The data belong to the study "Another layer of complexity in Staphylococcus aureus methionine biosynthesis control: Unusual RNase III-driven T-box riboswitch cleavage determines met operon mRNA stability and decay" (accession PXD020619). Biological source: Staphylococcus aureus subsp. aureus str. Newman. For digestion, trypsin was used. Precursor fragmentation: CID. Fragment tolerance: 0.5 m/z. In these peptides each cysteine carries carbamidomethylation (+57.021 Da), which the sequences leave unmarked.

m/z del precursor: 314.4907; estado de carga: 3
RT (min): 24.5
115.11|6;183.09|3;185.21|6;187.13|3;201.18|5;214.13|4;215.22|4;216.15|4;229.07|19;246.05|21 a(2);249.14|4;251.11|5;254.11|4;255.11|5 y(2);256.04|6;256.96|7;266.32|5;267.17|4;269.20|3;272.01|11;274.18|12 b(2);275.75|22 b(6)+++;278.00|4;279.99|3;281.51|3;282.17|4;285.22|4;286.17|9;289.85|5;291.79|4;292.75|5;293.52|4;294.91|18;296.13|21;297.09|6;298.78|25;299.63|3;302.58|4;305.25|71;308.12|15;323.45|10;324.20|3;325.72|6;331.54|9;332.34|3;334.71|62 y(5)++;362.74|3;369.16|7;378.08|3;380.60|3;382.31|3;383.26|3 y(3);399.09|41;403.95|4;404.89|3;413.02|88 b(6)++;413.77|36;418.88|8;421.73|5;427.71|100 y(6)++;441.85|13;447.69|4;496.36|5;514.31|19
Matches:
#1 SWREQHV (98%)
Modified residues: none; Monoisotopic mass: 940.4515 Da; Bonds covered: 5 of 6; Organism: Staphylococcus aureus